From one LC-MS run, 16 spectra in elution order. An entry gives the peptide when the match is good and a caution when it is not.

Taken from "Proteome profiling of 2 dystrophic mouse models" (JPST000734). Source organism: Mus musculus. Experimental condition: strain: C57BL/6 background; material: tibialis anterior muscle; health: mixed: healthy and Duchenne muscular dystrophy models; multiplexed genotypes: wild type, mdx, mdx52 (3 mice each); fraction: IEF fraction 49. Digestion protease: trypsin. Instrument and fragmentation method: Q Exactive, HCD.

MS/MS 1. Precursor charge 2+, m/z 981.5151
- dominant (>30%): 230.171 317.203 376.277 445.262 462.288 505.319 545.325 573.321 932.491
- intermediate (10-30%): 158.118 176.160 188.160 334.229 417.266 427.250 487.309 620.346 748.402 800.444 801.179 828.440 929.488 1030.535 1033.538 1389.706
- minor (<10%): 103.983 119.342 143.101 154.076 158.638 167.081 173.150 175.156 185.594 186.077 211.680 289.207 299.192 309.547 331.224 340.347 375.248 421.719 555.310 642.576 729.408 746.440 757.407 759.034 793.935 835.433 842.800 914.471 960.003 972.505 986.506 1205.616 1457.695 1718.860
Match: (tmt)-SQQPSATTPSGADEK(tmt)
Est. probability: 99%
Other candidates: n/a
Calculated monoisotopic mass: 1961.0107 Da | Share of listed intensity explained: 78% | Protein: 26S proteasome non-ATPase regulatory subunit 2 (Psmd2, Q8VDM4)
Peak assignments: 505.319 -> y2+, 230.171 -> whole tag, 573.321 -> b3+, 445.262 -> b2+, 932.491 -> y7+, 545.325 -> a3+, 376.277 -> y1+, 317.203 -> b1+, 1389.706 -> y12+, 929.488 -> b7+, 828.440 -> b6+, 417.266 -> a2+, 748.402 -> y5+, 1030.535 -> b8+, 800.444 -> a6+, 620.346 -> y3+, 427.250 -> b2-H2O+, 487.309 -> y2-H2O+, 1033.538 -> y8+, 757.407 -> b5+, 972.505 -> precursor-H2O++, 1457.695 -> b13+, 1205.616 -> y10+, 914.471 -> y7-H2O+, 289.207 -> a1+, 729.408 -> a5+, 835.433 -> y6+, 555.310 -> b3-H2O+

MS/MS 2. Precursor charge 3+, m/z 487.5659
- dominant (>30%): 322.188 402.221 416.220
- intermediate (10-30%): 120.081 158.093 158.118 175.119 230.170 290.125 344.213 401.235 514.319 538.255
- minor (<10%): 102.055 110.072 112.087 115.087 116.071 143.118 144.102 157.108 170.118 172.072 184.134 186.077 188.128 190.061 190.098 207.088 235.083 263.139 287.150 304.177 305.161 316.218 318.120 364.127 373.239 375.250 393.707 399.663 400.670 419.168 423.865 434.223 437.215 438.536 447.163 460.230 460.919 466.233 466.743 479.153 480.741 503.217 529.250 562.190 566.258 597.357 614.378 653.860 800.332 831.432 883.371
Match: (tmt)-NGLM(ox)D(-h2o)HEDFR
Est. probability: 85%
Other candidates: n/a
Calculated monoisotopic mass: 1459.6717 Da | Share of listed intensity explained: 61% | Protein: Alpha-actinin-2 (Actn2, Q9JI91)
Peak assignments: 322.188 -> y2+, 175.119 -> y1+, 401.235 -> b2+, 514.319 -> b3+, 230.170 -> whole tag, 344.213 -> b1+, 120.081 -> imm. F, 158.093 -> y1-NH3+, 305.161 -> y2-NH3+, 316.218 -> a1+, 883.371 -> y7-CH4SO+, 437.215 -> y3+, 207.088 -> internal D(-h2o)H-CO, 466.233 -> precursor-CH4SO+++, 110.072 -> imm. H, 597.357 -> b4-CH4SO+, 112.087 -> imm. R-NH3, 235.083 -> internal D(-h2o)H, 102.055 -> imm. E, 479.153 -> internal D(-h2o)HED, 831.432 -> b6-CH4SO+, 800.332 -> y6+, 373.239 -> a2+, 566.258 -> y4+, 157.108 -> y1-H2O+, 400.670 -> y6++, 364.127 -> internal D(-h2o)HE, 304.177 -> y2-H2O+

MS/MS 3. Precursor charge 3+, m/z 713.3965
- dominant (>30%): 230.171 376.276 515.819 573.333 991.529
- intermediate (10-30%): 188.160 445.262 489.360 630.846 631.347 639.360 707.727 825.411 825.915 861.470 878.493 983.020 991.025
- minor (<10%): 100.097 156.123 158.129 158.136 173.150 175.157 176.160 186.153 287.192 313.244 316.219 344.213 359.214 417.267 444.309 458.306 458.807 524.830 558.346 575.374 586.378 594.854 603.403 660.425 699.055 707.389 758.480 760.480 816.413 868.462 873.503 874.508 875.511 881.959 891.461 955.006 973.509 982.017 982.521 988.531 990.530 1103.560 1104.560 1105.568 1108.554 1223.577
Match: (tmt)-GGTLK(tmt)DDDW(diox)GNIK(tmt)
Est. probability: 90%
Other candidates: n/a
Calculated monoisotopic mass: 2137.1624 Da | Share of listed intensity explained: 64% | Protein: Ubiquitin carboxyl-terminal hydrolase 14 (Usp14, Q9JMA1)
Peak assignments: 230.171 -> whole tag, 376.276 -> y1+, 515.819 -> b6++, 573.333 -> b7++, 631.347 -> b8++ isotope, 630.846 -> b8++, 489.360 -> y2+, 878.493 -> y5+, 825.915 -> b11++ isotope, 861.470 -> y5-NH3+, 825.411 -> b11++, 445.262 -> b3+, 287.192 -> b1+, 660.425 -> y4+, 1108.554 -> y7+, 558.346 -> b4+, 603.403 -> y3+, 344.213 -> b2+, 816.413 -> b11-H2O++, 458.807 -> b5++ isotope, 458.306 -> b5++, 586.378 -> y3-NH3+, 417.267 -> a3+, 881.959 -> b12++, 707.389 -> precursor-H2O+++, 316.219 -> a2+, 1223.577 -> y8+

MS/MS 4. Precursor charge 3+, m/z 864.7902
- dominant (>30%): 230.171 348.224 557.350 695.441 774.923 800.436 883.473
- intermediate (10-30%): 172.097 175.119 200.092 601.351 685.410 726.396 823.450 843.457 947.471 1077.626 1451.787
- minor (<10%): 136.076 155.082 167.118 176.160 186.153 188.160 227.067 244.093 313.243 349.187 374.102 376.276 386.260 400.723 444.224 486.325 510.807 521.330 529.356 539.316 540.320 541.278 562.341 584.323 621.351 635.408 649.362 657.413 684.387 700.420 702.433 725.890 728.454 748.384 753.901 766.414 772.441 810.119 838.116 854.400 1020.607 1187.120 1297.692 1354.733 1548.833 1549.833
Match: (tmt)-VK(succ)QDM(ox)PPPGGYGPIDYK(tmt)R
Est. probability: 90%
Other candidates: n/a
Calculated monoisotopic mass: 2591.3460 Da | Share of listed intensity explained: 75% | Protein: NADH dehydrogenase [ubiquinone] 1 alpha subcomplex subunit 13 (Ndufa13, Q9ERS2)
Peak assignments: 800.436 -> b4+, 230.171 -> whole tag, 348.224 -> y3++, 557.350 -> b2+, 695.441 -> y3+, 883.473 -> b5-CH4SO+, 774.923 -> y12++, 843.457 -> precursor-CH4SO+++, 175.119 -> y1+, 726.396 -> y11++, 1451.787 -> y11+, 823.450 -> y13++, 685.410 -> b3+, 947.471 -> b5+, 1077.626 -> y7+, 1549.833 -> y12+ isotope, 772.441 -> a4+, 540.320 -> b2-NH3+, 1354.733 -> y10+, 1548.833 -> y12+, 529.356 -> a2+, 539.316 -> y7++, 244.093 -> internal QD, 136.076 -> imm. Y, 657.413 -> a3+, 510.807 -> y6++, 521.330 -> internal YK(tmt), 400.723 -> b4++, 349.187 -> internal PPPG, 1020.607 -> y6+, 766.414 -> y12-NH3++, 649.362 -> y9++, 155.082 -> internal PG

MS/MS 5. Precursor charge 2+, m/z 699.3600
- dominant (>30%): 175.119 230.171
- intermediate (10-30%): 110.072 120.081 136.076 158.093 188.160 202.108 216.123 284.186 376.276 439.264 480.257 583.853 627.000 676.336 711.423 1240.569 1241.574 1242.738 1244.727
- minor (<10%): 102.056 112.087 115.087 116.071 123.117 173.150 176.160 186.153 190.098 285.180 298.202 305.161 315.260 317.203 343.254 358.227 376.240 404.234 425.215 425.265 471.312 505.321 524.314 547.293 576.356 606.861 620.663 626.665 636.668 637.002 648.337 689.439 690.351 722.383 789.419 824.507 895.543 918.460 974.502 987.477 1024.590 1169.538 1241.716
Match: (tmt)-SSE(me)EIESAFR
Est. probability: 85%
Other candidates: n/a
Calculated monoisotopic mass: 1396.7037 Da | Share of listed intensity explained: 42% | Protein: Spectrin alpha chain, non-erythrocytic 1 (Sptan1, P16546)
Peak assignments: 230.171 -> whole tag, 175.119 -> y1+, 676.336 -> b4+, 120.081 -> imm. F, 158.093 -> y1-NH3+, 480.257 -> y4+, 789.419 -> b5+, 376.240 -> a2+, 305.161 -> y2-NH3+, 317.203 -> b1+, 918.460 -> b6+, 547.293 -> b3+, 648.337 -> a4+, 404.234 -> b2+, 102.056 -> imm. E, 722.383 -> y6+, 112.087 -> imm. R-NH3, 690.351 -> precursor-H2O++, 987.477 -> b7-H2O+

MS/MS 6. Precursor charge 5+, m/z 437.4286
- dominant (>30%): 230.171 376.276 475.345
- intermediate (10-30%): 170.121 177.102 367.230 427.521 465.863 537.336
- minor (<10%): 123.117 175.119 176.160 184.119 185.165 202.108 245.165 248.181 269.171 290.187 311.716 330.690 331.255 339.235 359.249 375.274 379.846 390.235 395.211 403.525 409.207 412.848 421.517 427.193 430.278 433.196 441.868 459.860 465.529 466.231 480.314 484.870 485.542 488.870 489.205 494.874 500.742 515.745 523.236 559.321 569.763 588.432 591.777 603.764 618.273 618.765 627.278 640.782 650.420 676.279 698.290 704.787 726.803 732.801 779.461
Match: (tmt)-HLGLESTC(cam)DDSIIVK(tmt) + a calcium ion in place of two protons (+37.947 Da) (site open)
Est. probability: 90%
Other candidates: n/a
Protein: Hexokinase-2 (Hk2, O08528)
Peak assignments: 376.276 -> y1+, 475.345 -> y2+, 230.171 -> whole tag, 367.230 -> b1+, 537.336 -> b3+, 269.171 -> b3++, 698.290 -> b10++, 339.235 -> a1+, 732.801 -> b11-H2O++, 184.119 -> b1++, 640.782 -> b9++, 650.420 -> b4+, 588.432 -> y3+, 779.461 -> b5+, 480.314 -> b2+, 390.235 -> b5++, 359.249 -> y1-NH3+

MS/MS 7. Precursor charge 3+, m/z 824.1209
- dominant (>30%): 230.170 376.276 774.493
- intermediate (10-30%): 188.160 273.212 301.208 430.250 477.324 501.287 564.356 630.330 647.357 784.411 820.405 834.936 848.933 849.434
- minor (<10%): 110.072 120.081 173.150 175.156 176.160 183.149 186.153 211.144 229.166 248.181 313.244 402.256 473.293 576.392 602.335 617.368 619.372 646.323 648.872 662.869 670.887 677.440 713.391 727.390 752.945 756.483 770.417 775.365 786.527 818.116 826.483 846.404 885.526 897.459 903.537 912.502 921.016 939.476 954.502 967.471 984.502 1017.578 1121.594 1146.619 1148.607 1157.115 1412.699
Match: (tmt)-AEAEW(kyn)FK(tmt)ENEPLSTK(tmt)
Est. probability: 90%
Other candidates: n/a
Calculated monoisotopic mass: 2469.3360 Da | Share of listed intensity explained: 75% | Protein: Titin (Ttn, A2ASS6)
Peak assignments: 230.170 -> whole tag, 774.493 -> y5+, 376.276 -> y1+, 564.356 -> y3+, 430.250 -> b2+, 301.208 -> b1+, 849.434 -> b10++ isotope, 477.324 -> y2+, 848.933 -> b10++, 820.405 -> b5+, 630.330 -> b4+, 501.287 -> b3+, 784.411 -> b9++, 273.212 -> a1+, 662.869 -> b7++, 727.390 -> b8++, 402.256 -> a2+, 1017.578 -> y7+, 183.149 -> internal PL-CO, 967.471 -> b6+, 677.440 -> y4+, 602.335 -> a4+, 885.526 -> y6-H2O+, 903.537 -> y6+, 897.459 -> b11++, 1146.619 -> y8+, 939.476 -> a6+, 120.081 -> imm. F, 211.144 -> internal PL, 473.293 -> a3+, 921.016 -> y11++, 912.502 -> y11-NH3++, 818.116 -> precursor-H2O+++, 756.483 -> y5-H2O+

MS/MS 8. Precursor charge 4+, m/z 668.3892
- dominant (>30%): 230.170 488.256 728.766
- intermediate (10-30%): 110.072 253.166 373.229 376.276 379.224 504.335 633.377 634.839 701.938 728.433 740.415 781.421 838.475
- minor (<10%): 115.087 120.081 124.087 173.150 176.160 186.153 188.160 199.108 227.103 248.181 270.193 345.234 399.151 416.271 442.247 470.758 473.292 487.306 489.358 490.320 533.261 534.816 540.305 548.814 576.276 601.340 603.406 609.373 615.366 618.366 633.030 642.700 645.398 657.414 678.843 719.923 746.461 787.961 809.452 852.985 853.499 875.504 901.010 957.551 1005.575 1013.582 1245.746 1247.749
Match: (tmt)-E(me)DLRLPEGDLGK(tmt)EIEQK(tmt)
Est. probability: 90%
Other candidates: n/a
Calculated monoisotopic mass: 2669.5208 Da | Share of listed intensity explained: 72% | Protein: Eukaryotic translation initiation factor 5A-1 (Eif5a, P63242)
Peak assignments: 488.256 -> b2+, 230.170 -> whole tag, 728.766 -> y15+++ isotope, 728.433 -> y15+++, 376.276 -> y1+, 701.938 -> y8++, 634.839 -> b9++, 379.224 -> b4++, 504.335 -> y2+, 633.377 -> y3+, 373.229 -> b1+, 740.415 -> b4-NH3+, 901.010 -> y12++, 746.461 -> y4+, 787.961 -> y10++, 601.340 -> b3+, 645.398 -> y7++, 853.499 -> b5-NH3+, 399.151 -> internal PEGD, 270.193 -> internal LR, 345.234 -> a1+, 487.306 -> y2-NH3+, 227.103 -> internal PE, 540.305 -> b7-NH3++, 875.504 -> y5+, 548.814 -> b7++, 657.414 -> internal LGK(tmt)E, 957.551 -> y13++, 615.366 -> y3-H2O+, 199.108 -> internal PE-CO

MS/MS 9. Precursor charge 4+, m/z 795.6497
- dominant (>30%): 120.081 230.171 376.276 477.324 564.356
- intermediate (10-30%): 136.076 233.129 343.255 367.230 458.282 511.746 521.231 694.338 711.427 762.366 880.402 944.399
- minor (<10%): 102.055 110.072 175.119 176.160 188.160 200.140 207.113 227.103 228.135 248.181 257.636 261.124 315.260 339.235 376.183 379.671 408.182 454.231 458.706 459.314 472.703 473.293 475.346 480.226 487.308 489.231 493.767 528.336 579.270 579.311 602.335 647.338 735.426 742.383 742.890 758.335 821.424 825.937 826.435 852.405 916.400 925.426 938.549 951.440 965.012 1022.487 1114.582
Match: (tmt)-HM(ox)EDGEPYC(cam)EK(tmt)DYINLFSTK(tmt)
Est. probability: 99%
Other candidates: n/a
Calculated monoisotopic mass: 3178.5560 Da | Share of listed intensity explained: 74% | Protein: LIM domain-binding protein 3 (Ldb3, Q9JKS4)
Peak assignments: 230.171 -> whole tag, 564.356 -> y3+, 376.276 -> y1+, 477.324 -> y2+, 120.081 -> imm. F, 711.427 -> y4+, 944.399 -> b6+, 367.230 -> b1+, 233.129 -> internal PY-CO, 880.402 -> b6-CH4SO+, 136.076 -> imm. Y, 694.338 -> b4-CH4SO+, 521.231 -> b7++, 762.366 -> internal C(cam)EK(tmt)D, 408.182 -> b5++, 472.703 -> b6++, 200.140 -> internal IN-CO, 110.072 -> imm. H, 379.671 -> b4++, 261.124 -> internal PY, 602.335 -> internal EK(tmt)D, 228.135 -> internal IN, 339.235 -> a1+, 227.103 -> internal EP, 758.335 -> b4+, 1022.487 -> internal PYC(cam)EK(tmt)D, 579.311 -> b3-CH4SO+, 487.308 -> internal EK(tmt), 938.549 -> y6+, 102.055 -> imm. E, 473.293 -> internal K(tmt)D, 459.314 -> y2-H2O+, 916.400 -> a6+, 647.338 -> internal C(cam)EK(tmt), 257.636 -> b2++

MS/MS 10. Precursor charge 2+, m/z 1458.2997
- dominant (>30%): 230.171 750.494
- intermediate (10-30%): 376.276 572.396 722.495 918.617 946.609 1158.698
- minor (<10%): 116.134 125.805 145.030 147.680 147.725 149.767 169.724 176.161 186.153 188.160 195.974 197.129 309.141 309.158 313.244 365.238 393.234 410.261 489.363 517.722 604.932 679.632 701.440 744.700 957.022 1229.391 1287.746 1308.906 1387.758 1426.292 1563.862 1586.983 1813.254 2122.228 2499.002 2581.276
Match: (tmt)-YK(tmt)PVPDEPPNPTNIEEM(ox)LK(tmt) picked at isotope +1
Est. probability: 65%
Other candidates: (tmt)-YK(tmt)PVPDEP(ox)PNPTNIEEMLK(tmt) picked at isotope +1 - 10%; (tmt)-YK(tmt)PVPDEPP(ox)NPTNIEEMLK(tmt) picked at isotope +1 - 10%; (tmt)-YK(tmt)PVPDEPPNP(ox)TNIEEMLK(tmt) picked at isotope +1 - 10%
Protein: Tropomodulin-4 (Tmod4, Q9JLH8)
Peak assignments (first sequence): 230.171 -> whole tag, 750.494 -> b2+, 376.276 -> y1+, 1158.698 -> b6+, 572.396 -> y3-CH4SO+, 918.617 -> a4+, 946.609 -> b4+, 722.495 -> a2+, 1563.862 -> y12-CH4SO+, 365.238 -> a1+, 489.363 -> y2+, 393.234 -> b1+, 1287.746 -> b7+, 701.440 -> y4-CH4SO+, 309.158 -> internal PPN

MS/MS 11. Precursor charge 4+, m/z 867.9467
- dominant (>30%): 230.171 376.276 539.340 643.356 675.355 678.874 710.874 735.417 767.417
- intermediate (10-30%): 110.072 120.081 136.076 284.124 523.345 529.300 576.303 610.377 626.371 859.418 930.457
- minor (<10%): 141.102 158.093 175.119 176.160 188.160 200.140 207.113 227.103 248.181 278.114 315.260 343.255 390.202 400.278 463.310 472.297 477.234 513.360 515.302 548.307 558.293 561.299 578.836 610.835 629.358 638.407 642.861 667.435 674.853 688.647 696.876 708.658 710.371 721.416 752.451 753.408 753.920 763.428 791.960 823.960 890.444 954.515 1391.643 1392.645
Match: (tmt)-C(cam)SVPADAPEFIQHRVN(deam)AYNLSDNVYK(tmt) picked at isotope +2
Est. probability: 35%
Other candidates: (tmt)-C(cam)SVPADAPEFIQHRVNAYN(deam)LSDNVYK(tmt) picked at isotope +2 - 30%; (tmt)-C(cam)SVPADAPEFIQHRVNAYNLSDNVYK(tmt) picked at isotope +3 - 10%; (tmt)-C(cam)SVPADAPEFIQ(deam)HRVNAYNLSDNVYK(tmt) picked at isotope +2 - 10%
Protein: Nebulin (Neb, A0A571BF58)
Peak assignments (first sequence): 539.340 -> y2+, 230.171 -> whole tag, 376.276 -> y1+, 136.076 -> imm. Y, 576.303 -> b3+, 110.072 -> imm. H, 120.081 -> imm. F, 859.418 -> b6+, 930.457 -> b7+, 284.124 -> internal PAD, 477.234 -> b2+, 638.407 -> y3+, 558.293 -> b3-H2O+, 954.515 -> y6+, 752.451 -> y4+, 390.202 -> b1+, 548.307 -> a3+

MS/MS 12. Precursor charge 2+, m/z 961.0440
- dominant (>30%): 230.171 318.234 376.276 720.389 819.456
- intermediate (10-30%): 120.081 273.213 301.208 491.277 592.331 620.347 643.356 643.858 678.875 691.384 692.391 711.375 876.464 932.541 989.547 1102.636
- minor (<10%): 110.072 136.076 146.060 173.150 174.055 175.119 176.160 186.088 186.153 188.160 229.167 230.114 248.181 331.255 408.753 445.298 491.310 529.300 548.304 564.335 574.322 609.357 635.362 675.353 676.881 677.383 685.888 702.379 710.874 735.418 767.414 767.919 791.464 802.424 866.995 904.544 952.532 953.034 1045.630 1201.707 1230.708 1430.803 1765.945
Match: (tmt)-AW(kyn)TQVLLGQAEDK(tmt)
Est. probability: 90%
Other candidates: n/a
Calculated monoisotopic mass: 1920.0722 Da | Share of listed intensity explained: 63% | Protein: Cytoplasmic dynein 1 heavy chain 1 (Dync1h1, Q9JHU4)
Peak assignments: 230.171 -> whole tag, 376.276 -> y1+, 720.389 -> b4+, 819.456 -> b5+, 876.464 -> y6+, 932.541 -> b6+, 301.208 -> b1+, 592.331 -> b3+, 273.213 -> a1+, 989.547 -> y7+, 692.391 -> a4+, 620.347 -> y3+, 691.384 -> y4+, 1045.630 -> b7+, 702.379 -> b4-H2O+, 791.464 -> a5+, 574.322 -> b3-H2O+, 1201.707 -> y9+, 564.335 -> a3+, 953.034 -> precursor-NH3++ isotope, 186.088 -> internal GQ, 802.424 -> b5-NH3+, 230.114 -> internal TQ, 952.532 -> precursor-NH3++, 904.544 -> a6+, 1230.708 -> b9+

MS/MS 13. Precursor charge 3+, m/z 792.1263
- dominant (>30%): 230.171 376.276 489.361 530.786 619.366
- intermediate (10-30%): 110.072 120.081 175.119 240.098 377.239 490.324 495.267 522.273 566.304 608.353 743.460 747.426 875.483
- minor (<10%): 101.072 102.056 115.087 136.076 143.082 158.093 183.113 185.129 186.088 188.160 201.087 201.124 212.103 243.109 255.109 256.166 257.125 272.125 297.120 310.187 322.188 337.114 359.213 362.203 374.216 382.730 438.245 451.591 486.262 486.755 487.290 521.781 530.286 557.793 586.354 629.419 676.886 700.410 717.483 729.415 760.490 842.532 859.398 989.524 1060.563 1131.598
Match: (tmt)-FLEQQNAALAAEVN(deam)RLK(tmt)
Est. probability: 85%
Other candidates: n/a
Calculated monoisotopic mass: 2373.3422 Da | Share of listed intensity explained: 48% | Protein: Desmin (Des, P31001)
Peak assignments: 376.276 -> y1+, 489.361 -> y2+, 230.171 -> whole tag, 619.366 -> b3+, 490.324 -> b2+, 747.426 -> b4+, 120.081 -> imm. F, 875.483 -> b5+, 377.239 -> b1+, 743.460 -> y4-NH3+, 101.072 -> imm. Q, 1131.598 -> b8+, 989.524 -> b6+, 1060.563 -> b7+, 257.125 -> internal NAA, 760.490 -> y4+, 842.532 -> y5-NH3+, 102.056 -> imm. E, 256.166 -> internal AAL, 272.125 -> internal AAE, 729.415 -> b4-H2O+

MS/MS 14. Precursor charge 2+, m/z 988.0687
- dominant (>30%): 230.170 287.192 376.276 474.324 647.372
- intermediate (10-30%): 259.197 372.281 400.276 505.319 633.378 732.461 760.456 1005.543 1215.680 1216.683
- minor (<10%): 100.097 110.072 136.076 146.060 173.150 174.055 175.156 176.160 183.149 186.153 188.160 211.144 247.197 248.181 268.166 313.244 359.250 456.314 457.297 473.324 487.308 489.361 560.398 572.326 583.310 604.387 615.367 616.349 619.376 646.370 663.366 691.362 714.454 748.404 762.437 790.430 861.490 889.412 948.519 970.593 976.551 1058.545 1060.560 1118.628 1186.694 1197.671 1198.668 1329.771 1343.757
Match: (tmt)-GIGW(kyn)IPIGSLDQEK(tmt)
Est. probability: 90%
Other candidates: n/a
Calculated monoisotopic mass: 1974.1192 Da | Share of listed intensity explained: 75% | Protein: Nebulin (Neb, A0A571BF58)
Peak assignments: 647.372 -> b4+, 230.170 -> whole tag, 376.276 -> y1+, 287.192 -> b1+, 633.378 -> y3+, 732.461 -> a5+, 1216.683 -> y9+ isotope, 1215.680 -> y9+, 372.281 -> a2+, 400.276 -> b2+, 760.456 -> b5+, 505.319 -> y2+, 1005.543 -> y7+, 259.197 -> a1+, 616.349 -> y3-NH3+, 457.297 -> b3+, 748.404 -> y4+, 183.149 -> internal IP-CO, 615.367 -> y3-H2O+, 948.519 -> y6+, 211.144 -> internal IP, 583.310 -> internal PIGSLD, 970.593 -> b7+, 487.308 -> y2-H2O+, 861.490 -> y5+, 1198.668 -> y9-H2O+ isotope, 1197.671 -> y9-H2O+, 1118.628 -> y8+, 268.166 -> internal PIG, 619.376 -> a4+, 359.250 -> y1-NH3+

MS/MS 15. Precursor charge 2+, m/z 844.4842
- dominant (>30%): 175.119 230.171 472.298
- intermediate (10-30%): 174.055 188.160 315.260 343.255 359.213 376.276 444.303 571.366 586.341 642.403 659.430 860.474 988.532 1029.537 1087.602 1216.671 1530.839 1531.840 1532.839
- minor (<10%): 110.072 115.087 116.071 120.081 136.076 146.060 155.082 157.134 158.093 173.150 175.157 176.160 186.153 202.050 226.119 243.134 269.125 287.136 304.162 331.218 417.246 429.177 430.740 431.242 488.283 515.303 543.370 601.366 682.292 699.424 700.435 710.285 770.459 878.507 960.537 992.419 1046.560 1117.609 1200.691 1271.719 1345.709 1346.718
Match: (tmt)-LEVAW(diox)QVLALER
Est. probability: 90%
Other candidates: n/a
Calculated monoisotopic mass: 1686.9508 Da | Share of listed intensity explained: 65% | Protein: Tumor necrosis factor alpha-induced protein 2 (Tnfaip2, Q61333)
Peak assignments: 230.171 -> whole tag, 472.298 -> b2+, 175.119 -> y1+, 343.255 -> b1+, 571.366 -> b3+, 315.260 -> a1+, 642.403 -> b4+, 1029.537 -> y8-NH3+, 988.532 -> b6+, 444.303 -> a2+, 1087.602 -> b7+, 860.474 -> b5+, 1216.671 -> y10+, 1117.609 -> y9+, 700.435 -> y6+, 1346.718 -> y11+ isotope, 158.093 -> y1-NH3+, 1345.709 -> y11+, 287.136 -> y2-NH3+, 243.134 -> internal LE, 304.162 -> y2+, 488.283 -> y4+, 543.370 -> a3+, 601.366 -> y5+, 417.246 -> y3+, 1200.691 -> b8+, 1271.719 -> b9+, 960.537 -> a6+, 1046.560 -> y8+

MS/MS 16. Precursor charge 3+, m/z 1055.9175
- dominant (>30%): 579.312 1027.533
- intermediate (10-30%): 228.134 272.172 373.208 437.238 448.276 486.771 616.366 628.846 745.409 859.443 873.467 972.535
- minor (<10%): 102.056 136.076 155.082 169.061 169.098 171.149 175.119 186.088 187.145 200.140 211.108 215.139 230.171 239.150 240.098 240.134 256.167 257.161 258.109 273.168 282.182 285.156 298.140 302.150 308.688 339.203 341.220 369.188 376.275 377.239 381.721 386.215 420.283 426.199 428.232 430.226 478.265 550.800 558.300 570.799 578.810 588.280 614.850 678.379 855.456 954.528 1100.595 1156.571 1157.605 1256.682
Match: (tmt)-FAPAEQVQGVVVTLLNLEPAPGFTANPR picked at isotope +1
Est. probability: 98%
Other candidates: n/a
Calculated monoisotopic mass: 3163.7233 Da | Share of listed intensity explained: 58% | Protein: Cartilage intermediate layer protein 2 (Cilp2, D3Z7H8)
Peak assignments: 1027.533 -> y10+, 272.172 -> y2+, 448.276 -> b2+, 873.467 -> b6+, 972.535 -> b7+, 616.366 -> b4+, 859.443 -> y8+, 745.409 -> b5+, 228.134 -> internal QV, 285.156 -> internal VQG, 230.171 -> whole tag, 1100.595 -> b8+, 186.088 -> internal QG, 377.239 -> b1+, 558.300 -> y5+, 175.119 -> y1+, 386.215 -> y3+, 155.082 -> internal PG, 298.140 -> internal PAE, 1156.571 -> y11+, 369.188 -> y3-NH3+, 215.139 -> internal TL, 302.150 -> internal PGF, 169.098 -> internal AP, 1256.682 -> b10+, 258.109 -> internal EQ, 420.283 -> a2+, 240.098 -> internal EQ-H2O, 588.280 -> internal PGFTAN, 256.167 -> internal GVV, 187.145 -> internal TL-CO, 426.199 -> internal PAEQ, 855.456 -> b6-H2O+, 430.226 -> y8++, 102.056 -> imm. E, 240.134 -> internal APA, 341.220 -> internal LLN, 200.140 -> internal QV-CO, 954.528 -> b7-H2O+